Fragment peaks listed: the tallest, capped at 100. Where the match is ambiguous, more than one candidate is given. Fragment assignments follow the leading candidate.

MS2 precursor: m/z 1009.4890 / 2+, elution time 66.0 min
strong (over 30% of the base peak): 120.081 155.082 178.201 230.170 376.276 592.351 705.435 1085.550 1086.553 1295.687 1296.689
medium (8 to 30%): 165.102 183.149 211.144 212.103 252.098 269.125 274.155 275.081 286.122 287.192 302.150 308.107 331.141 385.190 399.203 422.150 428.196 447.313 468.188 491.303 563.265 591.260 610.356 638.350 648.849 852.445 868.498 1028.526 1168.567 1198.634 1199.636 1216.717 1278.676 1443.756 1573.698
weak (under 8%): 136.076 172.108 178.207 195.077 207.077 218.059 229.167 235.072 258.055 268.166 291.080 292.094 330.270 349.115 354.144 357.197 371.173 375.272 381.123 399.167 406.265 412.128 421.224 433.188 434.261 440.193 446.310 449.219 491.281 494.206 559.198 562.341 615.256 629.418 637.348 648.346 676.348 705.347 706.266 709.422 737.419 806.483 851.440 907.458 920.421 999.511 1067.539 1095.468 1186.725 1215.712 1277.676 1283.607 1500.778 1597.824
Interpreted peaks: 376.276 [y1 +K[TMT6plex]], 491.303 [y2 +D], 592.351 [y3 +T], 705.435 [y4 +I], 868.498 [y5 +Y], 1028.526 [y6 +C[Carbamidomethyl]], 1085.550 [y7 +G], 1198.634 [y8 +I], 1295.687 [y9 +P], 648.346 [y9^2+], 308.107 [b2 +FC[Carbamidomethyl]], 422.150 [b3 +N], 1067.539 [y7-18], 1277.676 [y9-18], 559.198 [b5-17], 706.266 [b6-17], 268.166 [PIG internal], 269.125 [NPG internal], 302.150 [PGF internal], 331.141 [IGC[Carbamidomethyl] internal], 381.123 [GC[Carbamidomethyl]Y internal], 399.203 [PGFP internal], 428.196 [PIGC[Carbamidomethyl] internal], 494.206 [IGC[Carbamidomethyl]Y internal], 591.260 [PIGC[Carbamidomethyl]Y internal], 120.081 [imm(F)], 136.076 [imm(Y)], 230.170 [whole tag], 648.849 [y9^2+ isotope], 1086.553 [y7 isotope], 1199.636 [y8 isotope], 1296.689 [y9 isotope]
Plausible peptides:
#1 FC[Carbamidomethyl]NPGFPIGC[Carbamidomethyl]YITDK[TMT6plex]	confident
Modified residues: carbamidomethylation on C2, carbamidomethylation on C10 and a TMT 6/10/11-plex tag on K15
Elemental formula: C89[13C]4H137N20[15N]O25S2
Calculated monoisotopic mass: 2016.9640 Da
Share of listed intensity explained: 57%
Cleavages seen: 11 of 14
Protein match: Transmembrane 9 superfamily member 2 (Tm9sf2, P58021)
Position in protein: 172-186

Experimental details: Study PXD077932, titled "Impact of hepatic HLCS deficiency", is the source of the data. Derived from Mus musculus. Conditions of this sample: run type: fraction series; material: liver; genotype: Hlcs floxed; time: 24 h fasted; tmt mix: eGFP-injected control and iCre-injected Hlcs liver knockout; fraction: 5. Peptides were generated by digestion with trypsin. Fragment spectra were generated by HCD and measured on Orbitrap Fusion Lumos.